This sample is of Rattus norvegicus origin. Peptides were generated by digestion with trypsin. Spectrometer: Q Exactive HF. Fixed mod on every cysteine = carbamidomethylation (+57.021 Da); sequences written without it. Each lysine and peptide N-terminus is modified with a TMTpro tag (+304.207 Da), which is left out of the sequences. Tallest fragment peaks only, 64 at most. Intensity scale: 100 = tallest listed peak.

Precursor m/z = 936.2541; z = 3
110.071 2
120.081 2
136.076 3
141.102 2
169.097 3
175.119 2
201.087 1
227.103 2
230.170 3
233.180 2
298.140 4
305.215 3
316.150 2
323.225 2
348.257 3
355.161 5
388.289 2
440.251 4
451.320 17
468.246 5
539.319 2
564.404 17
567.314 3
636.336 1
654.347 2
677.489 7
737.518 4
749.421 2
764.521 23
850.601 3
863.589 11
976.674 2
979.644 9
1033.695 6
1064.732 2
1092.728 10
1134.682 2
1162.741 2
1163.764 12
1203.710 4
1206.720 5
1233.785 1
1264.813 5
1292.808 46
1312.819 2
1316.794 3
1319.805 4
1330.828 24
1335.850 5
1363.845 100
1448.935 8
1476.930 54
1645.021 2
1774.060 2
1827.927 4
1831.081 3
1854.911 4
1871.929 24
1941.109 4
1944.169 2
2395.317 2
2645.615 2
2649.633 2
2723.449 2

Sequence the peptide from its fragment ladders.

Converting the precursor at m/z 936.2541 (3+) to neutral mass gives 2805.740 Da.

y ladder, read from the C-terminal end, beginning with water plus a proton (19.018):
y1 451.320: +432.302 = K(+304.21)
y2 564.404: +113.084 = L/I
y3 677.489: +113.085 = L/I
y4 764.521: +87.032 = S
y5 863.589: +99.068 = V
y6 976.674: +113.085 = L/I
y7 1033.695: +57.021 = G
y8 1162.741: +129.046 = E
y9 1233.785: +71.044 = A
y10 1330.828: +97.043 = P
MH+ minus the last y ion: 1475.92 = a gap (residues unknown)

b series read N-terminus first; origin at a proton (1.007):
b1 737.518: +736.511 = K(+304.21) with the terminal +304.21
b2 850.601: +113.083 = L/I
b3 979.644: +129.043 = E
b4 1092.728: +113.084 = L/I
b5 1163.764: +71.036 = A
b6 1292.808: +129.044 = E
b7 1363.845: +71.037 = A
b8 1476.930: +113.085 = L/I
b10 1645.021: +168.091 = a mass that would fit A + P
b11 1774.060: +129.039 = E
b12 1831.081: +57.021 = G
b13 1944.169: +113.088 = L/I

The match is KIEIAEAIPAEGLVSILK (calculated mass 2805.740 Da). These steps cannot tell L from I.

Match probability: 99%
Identified fragments: 451.320 -> y1, 564.404 -> y2, 677.489 -> y3, 764.521 -> y4, 863.589 -> y5, 976.674 -> y6, 1033.695 -> y7, 1162.741 -> y8, 1233.785 -> y9, 1330.828 -> y10, 737.518 -> b1, 850.601 -> b2, 979.644 -> b3, 1092.728 -> b4, 1163.764 -> b5, 1292.808 -> b6, 1363.845 -> b7, 1476.930 -> b8, 1645.021 -> b10, 1774.060 -> b11, 1831.081 -> b12, 1944.169 -> b13, 1312.819 -> y10-H2O, 1064.732 -> a4, 1264.813 -> a6, 1335.850 -> a7, 1448.935 -> a8, 141.102 -> int PA-CO, 169.097 -> int PA, 201.087 -> int AE, 298.140 -> int PAE, 355.161 -> int PAEG, 468.246 -> int PAEGL, 567.314 -> int PAEGLV, 305.215 -> tag ion